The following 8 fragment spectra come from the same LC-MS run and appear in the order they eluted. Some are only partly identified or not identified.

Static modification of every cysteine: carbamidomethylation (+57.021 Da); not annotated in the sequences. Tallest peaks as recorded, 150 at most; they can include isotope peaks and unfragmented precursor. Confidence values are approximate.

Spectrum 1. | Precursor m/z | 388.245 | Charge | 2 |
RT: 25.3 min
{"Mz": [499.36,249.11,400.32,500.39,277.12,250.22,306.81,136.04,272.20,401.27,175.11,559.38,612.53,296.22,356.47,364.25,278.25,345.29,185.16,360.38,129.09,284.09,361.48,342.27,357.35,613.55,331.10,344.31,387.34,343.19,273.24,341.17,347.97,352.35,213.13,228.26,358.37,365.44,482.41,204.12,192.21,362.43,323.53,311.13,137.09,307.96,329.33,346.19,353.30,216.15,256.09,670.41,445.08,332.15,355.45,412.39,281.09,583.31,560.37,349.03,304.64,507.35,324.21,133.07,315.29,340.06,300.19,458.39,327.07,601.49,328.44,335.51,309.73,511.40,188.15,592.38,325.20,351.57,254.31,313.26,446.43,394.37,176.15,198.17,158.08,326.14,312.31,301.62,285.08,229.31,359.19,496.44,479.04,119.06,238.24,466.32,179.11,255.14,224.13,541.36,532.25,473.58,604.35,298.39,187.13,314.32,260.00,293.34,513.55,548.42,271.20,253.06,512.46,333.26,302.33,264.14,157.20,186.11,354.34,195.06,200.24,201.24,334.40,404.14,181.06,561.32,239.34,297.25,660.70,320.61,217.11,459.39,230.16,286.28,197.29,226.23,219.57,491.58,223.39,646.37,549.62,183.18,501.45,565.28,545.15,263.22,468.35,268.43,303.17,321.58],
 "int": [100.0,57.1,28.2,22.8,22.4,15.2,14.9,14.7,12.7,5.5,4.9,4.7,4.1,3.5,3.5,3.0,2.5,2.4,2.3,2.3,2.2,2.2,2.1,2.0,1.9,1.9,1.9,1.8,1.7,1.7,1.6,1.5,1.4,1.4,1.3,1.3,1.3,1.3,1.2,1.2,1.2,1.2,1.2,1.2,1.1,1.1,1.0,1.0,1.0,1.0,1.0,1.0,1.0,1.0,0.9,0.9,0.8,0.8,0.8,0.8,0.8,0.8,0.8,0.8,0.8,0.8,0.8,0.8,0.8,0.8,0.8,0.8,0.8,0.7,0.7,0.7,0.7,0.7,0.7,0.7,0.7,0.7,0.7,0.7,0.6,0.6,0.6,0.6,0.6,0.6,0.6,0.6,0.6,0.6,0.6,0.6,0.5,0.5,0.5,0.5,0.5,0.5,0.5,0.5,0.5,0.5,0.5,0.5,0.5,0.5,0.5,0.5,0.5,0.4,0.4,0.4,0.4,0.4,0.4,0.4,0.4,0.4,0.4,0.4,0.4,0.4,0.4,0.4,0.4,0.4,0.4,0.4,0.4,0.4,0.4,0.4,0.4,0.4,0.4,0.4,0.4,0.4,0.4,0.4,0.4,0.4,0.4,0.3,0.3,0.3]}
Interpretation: none found

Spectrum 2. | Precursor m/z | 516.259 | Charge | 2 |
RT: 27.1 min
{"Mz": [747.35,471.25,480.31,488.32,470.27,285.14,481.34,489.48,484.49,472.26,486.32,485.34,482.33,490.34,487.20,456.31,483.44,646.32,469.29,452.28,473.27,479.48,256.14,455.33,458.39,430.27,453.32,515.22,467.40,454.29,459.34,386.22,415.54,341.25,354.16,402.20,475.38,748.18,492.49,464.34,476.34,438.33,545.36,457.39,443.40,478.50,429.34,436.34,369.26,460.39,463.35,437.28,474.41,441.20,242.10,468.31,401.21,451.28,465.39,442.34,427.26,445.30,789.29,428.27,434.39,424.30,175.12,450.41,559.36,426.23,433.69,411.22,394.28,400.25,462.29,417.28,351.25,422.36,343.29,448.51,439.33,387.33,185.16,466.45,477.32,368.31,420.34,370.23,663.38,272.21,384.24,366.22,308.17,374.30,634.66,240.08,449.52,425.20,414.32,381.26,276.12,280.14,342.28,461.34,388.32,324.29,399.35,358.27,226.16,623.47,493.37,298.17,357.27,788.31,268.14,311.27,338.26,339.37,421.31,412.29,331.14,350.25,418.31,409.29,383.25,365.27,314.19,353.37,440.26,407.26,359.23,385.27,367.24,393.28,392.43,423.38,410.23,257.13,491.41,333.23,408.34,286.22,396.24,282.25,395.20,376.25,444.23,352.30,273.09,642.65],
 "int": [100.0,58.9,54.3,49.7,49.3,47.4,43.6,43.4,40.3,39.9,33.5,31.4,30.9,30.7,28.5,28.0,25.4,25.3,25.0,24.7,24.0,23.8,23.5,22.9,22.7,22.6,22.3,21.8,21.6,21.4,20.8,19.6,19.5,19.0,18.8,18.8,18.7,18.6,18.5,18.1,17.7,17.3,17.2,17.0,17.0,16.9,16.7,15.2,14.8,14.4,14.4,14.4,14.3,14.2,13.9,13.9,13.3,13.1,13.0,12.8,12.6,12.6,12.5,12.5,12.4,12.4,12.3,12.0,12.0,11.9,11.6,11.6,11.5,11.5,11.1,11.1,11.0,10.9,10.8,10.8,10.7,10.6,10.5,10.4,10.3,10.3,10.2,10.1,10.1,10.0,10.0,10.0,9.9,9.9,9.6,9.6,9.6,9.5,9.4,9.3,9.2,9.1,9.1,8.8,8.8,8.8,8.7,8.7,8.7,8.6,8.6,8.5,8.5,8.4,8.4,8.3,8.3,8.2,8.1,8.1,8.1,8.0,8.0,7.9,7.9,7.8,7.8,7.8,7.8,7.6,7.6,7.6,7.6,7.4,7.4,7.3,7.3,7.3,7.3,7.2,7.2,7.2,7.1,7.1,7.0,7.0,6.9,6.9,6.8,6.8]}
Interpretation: NGITSESPAR
Certainty: probable, 90%
PTMs: none
Explained intensity: 12%
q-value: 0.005
Peak labels: 175.12 y1, 268.14 b3-NH3, 285.14 b3, 343.29 y3, 369.26 b4-NH3, 386.22 b4, 430.27 y4, 559.36 y5, 646.32 y6, 747.35 y7, 748.18 y7 isotope

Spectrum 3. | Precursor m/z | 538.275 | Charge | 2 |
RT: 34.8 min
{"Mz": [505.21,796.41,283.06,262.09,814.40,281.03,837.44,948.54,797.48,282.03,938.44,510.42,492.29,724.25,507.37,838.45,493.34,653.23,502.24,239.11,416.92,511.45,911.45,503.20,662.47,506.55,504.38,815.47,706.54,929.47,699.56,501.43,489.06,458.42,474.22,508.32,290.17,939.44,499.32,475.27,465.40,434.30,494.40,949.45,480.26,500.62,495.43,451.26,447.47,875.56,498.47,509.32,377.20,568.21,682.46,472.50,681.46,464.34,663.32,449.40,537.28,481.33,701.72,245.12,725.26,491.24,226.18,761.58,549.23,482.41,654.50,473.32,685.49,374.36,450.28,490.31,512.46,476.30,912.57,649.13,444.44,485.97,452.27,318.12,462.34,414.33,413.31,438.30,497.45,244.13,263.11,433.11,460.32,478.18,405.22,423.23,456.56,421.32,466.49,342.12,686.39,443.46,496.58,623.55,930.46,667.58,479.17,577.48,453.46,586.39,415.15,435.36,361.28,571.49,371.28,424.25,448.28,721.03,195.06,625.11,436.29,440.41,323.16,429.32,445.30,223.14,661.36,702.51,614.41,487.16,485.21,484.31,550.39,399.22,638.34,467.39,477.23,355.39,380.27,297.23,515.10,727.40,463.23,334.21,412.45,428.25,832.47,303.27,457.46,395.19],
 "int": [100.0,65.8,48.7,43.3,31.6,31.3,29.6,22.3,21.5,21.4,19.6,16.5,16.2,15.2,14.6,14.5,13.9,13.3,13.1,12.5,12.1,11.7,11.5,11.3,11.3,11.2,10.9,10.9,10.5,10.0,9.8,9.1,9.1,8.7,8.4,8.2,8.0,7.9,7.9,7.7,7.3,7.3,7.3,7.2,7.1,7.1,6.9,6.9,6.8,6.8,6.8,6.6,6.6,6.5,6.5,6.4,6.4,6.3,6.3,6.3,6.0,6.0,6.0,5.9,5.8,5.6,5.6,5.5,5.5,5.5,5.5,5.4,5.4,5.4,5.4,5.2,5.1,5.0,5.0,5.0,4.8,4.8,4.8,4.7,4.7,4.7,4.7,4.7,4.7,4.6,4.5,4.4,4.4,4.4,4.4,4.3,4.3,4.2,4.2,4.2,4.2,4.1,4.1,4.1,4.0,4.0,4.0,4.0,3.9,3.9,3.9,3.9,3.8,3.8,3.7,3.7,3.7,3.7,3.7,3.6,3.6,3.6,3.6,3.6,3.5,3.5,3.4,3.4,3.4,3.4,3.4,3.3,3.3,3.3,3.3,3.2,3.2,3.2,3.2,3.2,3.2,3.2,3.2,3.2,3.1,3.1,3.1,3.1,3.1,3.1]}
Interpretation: HTLAYLDDK
Certainty: confident, 99%
PTMs: none
Explained intensity: 27%
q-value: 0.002
Peak labels: 239.11 b2, 262.09 y2, 377.20 y3, 405.22 b4-H2O, 423.23 b4, 568.21 b5-H2O, 653.23 y5, 724.25 y6, 725.26 y6 isotope, 796.41 b7-H2O, 797.48 b7-H2O isotope, 814.40 b7, 815.47 b7 isotope, 837.44 y7, 838.45 y7 isotope, 911.45 b8-H2O, 912.57 b8-H2O isotope, 929.47 b8, 930.46 b8 isotope, 938.44 y8, 939.44 y8 isotope

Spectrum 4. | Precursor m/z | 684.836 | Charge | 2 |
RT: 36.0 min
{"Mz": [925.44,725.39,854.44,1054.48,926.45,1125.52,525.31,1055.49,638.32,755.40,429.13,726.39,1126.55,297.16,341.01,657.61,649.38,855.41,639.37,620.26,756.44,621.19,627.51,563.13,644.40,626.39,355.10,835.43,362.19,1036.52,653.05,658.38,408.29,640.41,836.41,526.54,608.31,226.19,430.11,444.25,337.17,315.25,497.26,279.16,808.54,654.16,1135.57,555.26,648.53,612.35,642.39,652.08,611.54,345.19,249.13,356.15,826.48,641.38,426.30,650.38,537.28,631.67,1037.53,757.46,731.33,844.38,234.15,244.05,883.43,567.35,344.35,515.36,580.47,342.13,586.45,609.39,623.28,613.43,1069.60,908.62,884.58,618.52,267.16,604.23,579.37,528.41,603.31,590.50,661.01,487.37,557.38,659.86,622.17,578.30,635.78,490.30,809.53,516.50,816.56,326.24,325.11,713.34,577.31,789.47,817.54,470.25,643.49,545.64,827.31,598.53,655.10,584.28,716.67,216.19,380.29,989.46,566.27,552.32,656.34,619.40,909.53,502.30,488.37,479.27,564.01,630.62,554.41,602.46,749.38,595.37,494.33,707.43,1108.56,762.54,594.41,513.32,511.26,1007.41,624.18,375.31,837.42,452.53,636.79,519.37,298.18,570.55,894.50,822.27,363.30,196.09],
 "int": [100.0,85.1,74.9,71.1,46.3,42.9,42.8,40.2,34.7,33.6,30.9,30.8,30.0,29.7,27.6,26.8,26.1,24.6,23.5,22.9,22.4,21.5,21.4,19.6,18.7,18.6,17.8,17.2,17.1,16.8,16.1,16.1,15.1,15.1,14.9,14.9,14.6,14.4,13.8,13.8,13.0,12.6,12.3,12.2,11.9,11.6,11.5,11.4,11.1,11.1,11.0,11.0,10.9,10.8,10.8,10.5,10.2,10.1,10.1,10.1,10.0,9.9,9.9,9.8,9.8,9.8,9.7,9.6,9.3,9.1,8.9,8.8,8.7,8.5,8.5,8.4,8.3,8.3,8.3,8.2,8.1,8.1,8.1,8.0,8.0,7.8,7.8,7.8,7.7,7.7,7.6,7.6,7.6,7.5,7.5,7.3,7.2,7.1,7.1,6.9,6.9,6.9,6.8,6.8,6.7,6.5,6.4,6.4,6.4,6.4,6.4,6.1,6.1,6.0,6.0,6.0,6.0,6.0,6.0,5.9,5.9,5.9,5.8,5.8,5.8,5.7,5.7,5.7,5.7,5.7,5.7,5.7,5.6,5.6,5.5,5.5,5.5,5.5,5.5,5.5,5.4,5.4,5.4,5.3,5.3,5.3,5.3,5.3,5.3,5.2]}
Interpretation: unidentified

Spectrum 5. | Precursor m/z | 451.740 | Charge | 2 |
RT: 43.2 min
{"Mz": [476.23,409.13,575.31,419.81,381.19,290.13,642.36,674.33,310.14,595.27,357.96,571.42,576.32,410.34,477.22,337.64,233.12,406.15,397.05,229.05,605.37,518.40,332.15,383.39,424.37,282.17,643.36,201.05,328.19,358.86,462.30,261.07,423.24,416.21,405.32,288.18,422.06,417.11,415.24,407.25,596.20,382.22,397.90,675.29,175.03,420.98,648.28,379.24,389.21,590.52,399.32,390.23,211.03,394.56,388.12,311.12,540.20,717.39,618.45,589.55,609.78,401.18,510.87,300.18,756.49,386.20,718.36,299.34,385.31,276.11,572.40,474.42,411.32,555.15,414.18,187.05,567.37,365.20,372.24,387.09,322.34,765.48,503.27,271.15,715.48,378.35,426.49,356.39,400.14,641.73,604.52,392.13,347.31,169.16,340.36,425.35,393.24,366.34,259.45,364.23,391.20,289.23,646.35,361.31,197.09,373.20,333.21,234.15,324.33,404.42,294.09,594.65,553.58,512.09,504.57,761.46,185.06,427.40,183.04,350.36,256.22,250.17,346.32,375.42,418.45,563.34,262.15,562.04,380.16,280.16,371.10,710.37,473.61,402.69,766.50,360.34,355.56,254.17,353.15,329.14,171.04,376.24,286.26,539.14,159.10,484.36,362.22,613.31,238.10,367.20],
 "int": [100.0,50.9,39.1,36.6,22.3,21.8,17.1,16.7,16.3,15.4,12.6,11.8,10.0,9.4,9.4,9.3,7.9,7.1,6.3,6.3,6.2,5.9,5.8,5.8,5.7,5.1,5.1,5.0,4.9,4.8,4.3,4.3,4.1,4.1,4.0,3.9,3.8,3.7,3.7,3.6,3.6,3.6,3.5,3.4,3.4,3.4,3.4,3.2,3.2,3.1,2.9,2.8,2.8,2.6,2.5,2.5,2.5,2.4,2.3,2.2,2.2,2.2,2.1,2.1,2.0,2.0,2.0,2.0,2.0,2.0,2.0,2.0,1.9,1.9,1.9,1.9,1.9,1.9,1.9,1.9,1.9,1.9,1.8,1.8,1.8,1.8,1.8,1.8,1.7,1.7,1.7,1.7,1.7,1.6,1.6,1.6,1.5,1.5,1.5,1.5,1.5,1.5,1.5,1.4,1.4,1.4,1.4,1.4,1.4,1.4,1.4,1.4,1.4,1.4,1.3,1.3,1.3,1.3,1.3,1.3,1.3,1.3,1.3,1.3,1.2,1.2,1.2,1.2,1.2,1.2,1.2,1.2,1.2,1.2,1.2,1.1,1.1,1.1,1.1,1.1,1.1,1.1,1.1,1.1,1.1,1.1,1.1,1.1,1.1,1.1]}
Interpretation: EVVVWDR
Certainty: probable, 95%
PTMs: none
Explained intensity: 45%
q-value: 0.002
Peak labels: 175.03 y1, 201.05 a2, 211.03 b2-H2O, 229.05 b2, 290.13 y2, 300.18 a3, 310.14 b3-H2O, 328.19 b3, 337.64 y5²⁺, 409.13 b4-H2O, 476.23 y3, 477.22 y3 isotope, 575.31 y4, 576.32 y4 isotope, 595.27 b5-H2O, 596.20 b5-H2O isotope, 674.33 y5, 675.29 y5 isotope

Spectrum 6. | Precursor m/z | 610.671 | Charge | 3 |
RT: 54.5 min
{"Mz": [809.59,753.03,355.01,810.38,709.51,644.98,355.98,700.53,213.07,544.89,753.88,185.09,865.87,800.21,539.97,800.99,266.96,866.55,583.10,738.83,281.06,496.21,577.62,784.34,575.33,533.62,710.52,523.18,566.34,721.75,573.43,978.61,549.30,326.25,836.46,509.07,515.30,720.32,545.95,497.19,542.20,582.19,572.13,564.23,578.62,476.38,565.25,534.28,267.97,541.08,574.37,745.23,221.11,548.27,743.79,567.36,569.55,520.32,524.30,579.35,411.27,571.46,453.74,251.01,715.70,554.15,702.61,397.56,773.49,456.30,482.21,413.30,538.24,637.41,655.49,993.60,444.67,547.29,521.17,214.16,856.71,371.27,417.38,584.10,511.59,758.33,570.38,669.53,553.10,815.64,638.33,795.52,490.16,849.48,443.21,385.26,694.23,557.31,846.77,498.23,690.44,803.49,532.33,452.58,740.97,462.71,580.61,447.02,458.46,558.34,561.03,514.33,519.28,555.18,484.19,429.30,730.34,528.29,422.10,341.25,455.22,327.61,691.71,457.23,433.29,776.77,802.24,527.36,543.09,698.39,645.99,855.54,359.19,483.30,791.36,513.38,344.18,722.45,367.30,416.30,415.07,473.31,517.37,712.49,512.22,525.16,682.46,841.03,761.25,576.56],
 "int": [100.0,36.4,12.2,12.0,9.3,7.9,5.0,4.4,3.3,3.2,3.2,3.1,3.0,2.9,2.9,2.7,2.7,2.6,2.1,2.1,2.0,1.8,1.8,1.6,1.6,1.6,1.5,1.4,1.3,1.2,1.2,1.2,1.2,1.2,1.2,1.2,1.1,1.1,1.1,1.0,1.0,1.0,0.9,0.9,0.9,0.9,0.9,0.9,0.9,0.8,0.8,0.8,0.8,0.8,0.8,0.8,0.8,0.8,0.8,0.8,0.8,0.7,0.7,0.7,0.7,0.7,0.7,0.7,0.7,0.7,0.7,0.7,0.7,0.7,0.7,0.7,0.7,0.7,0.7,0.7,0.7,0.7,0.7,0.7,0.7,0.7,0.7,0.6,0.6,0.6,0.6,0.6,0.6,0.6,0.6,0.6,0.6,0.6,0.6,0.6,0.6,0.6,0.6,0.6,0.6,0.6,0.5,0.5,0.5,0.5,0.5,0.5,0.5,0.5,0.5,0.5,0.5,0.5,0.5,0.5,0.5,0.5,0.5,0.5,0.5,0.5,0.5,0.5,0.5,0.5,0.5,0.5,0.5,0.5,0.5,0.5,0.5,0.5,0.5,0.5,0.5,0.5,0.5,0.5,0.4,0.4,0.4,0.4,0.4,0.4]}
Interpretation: VLLSELSAESLEEVRR
Certainty: confident, 99%
PTMs: none
Explained intensity: 55%
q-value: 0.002
Peak labels: 185.09 a2, 213.07 b2, 539.97 y14³⁺, 544.89 y9²⁺, 644.98 y11²⁺, 700.53 y12-H2O²⁺, 709.51 y12²⁺, 753.03 y13²⁺, 809.59 y14²⁺, 865.87 y15²⁺

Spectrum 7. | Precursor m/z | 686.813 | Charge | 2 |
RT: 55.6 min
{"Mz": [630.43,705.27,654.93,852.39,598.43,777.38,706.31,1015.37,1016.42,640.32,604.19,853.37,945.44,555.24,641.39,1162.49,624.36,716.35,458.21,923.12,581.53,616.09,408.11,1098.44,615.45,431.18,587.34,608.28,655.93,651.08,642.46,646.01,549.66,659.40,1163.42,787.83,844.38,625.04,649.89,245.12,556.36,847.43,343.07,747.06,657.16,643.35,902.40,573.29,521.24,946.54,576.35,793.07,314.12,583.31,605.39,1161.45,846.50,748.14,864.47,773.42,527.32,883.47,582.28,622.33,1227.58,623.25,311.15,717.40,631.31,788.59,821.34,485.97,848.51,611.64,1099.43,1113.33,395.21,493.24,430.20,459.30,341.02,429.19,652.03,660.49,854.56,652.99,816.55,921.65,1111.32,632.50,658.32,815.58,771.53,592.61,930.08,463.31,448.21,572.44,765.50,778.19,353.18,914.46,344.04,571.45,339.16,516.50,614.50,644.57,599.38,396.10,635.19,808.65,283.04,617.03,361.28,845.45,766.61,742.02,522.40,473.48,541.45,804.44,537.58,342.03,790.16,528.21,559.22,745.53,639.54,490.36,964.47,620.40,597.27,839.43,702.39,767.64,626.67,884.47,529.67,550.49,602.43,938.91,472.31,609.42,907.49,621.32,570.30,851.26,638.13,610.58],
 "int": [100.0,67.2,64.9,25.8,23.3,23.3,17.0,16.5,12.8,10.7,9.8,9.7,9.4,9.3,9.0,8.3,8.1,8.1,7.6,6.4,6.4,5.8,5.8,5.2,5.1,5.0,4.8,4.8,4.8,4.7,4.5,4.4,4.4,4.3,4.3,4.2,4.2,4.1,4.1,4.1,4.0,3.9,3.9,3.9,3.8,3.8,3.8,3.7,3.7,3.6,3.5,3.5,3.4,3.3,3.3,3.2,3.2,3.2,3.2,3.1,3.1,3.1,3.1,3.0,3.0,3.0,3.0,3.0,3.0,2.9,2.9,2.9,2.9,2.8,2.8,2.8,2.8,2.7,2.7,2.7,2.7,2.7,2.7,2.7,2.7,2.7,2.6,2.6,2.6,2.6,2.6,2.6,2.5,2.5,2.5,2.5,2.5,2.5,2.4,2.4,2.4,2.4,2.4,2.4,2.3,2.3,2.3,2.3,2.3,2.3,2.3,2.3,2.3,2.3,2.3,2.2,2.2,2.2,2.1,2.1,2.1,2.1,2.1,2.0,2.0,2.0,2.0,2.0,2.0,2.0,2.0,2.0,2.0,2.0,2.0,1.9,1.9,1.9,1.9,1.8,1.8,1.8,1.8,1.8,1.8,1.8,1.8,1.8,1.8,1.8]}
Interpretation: LPM[Oxidation]YFPCSWR
Certainty: probable, 95%
PTMs: oxidation on M3
Explained intensity: 35%
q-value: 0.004
Peak labels: 361.28 y2, 448.21 y3, 493.24 a4, 521.24 b4, 608.28 y4, 609.42 y4 isotope, 630.43 y9²⁺, 640.32 a5, 705.27 y5, 706.31 y5 isotope, 852.39 y6, 853.37 y6 isotope, 1015.37 y7, 1016.42 y7 isotope, 1162.49 y8, 1163.42 y8 isotope

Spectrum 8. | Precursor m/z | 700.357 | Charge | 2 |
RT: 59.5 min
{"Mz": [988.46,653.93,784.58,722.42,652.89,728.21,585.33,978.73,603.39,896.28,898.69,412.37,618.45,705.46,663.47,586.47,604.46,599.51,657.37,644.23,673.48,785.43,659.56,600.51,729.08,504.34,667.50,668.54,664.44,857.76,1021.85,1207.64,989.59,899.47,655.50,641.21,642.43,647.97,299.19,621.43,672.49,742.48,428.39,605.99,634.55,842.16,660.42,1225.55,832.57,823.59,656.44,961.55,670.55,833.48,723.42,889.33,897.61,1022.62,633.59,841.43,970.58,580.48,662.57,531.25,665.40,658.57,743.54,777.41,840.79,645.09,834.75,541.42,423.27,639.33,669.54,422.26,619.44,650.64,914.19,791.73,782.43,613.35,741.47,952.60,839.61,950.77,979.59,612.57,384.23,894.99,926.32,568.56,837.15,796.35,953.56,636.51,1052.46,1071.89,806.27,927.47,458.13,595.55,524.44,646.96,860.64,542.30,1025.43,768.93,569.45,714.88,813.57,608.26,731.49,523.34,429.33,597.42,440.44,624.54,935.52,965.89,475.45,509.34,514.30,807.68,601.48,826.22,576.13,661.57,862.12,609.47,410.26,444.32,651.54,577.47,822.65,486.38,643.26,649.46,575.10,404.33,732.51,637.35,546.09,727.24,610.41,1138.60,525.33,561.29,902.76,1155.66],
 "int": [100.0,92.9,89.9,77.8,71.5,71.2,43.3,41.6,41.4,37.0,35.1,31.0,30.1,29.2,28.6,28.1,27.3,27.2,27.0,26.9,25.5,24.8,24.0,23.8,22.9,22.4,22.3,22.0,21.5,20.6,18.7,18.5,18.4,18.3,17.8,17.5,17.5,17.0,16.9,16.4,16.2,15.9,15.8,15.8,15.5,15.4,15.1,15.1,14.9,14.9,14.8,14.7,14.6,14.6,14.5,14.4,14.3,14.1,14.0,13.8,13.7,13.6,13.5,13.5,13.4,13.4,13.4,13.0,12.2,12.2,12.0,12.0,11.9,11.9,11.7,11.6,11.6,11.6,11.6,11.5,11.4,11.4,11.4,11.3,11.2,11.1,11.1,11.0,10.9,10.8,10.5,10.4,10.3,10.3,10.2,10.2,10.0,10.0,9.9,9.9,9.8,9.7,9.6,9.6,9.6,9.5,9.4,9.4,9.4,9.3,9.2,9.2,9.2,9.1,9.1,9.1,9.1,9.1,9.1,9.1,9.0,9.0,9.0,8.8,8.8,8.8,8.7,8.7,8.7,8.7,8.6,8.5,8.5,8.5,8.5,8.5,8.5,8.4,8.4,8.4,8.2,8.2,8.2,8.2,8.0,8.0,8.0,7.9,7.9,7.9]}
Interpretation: ANLLPNVTEDASVG
Certainty: likely, 80%
Other possibilities: something else (unlikely, 20%)
Peak labels: 299.19 b3, 384.23 a4, 412.37 b4, 509.34 b5, 722.42 b7, 723.42 b7 isotope, 777.41 y8, 823.59 b8, 952.60 b9, 988.46 y10, 989.59 y10 isotope, 1138.60 b11, 1207.64 b12-H2O, 1225.55 b12

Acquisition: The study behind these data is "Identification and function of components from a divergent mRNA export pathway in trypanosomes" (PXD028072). Organism of origin: Trypanosoma cruzi Dm28c. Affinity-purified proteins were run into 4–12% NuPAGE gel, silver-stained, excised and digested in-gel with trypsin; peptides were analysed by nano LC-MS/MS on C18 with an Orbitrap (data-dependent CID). Sample conditions: strain: Dm28c; genotype: wild type. The proteins were cleaved with trypsin. Instrument: LTQ Orbitrap XL ETD. Fragment tolerance: 0.5 m/z.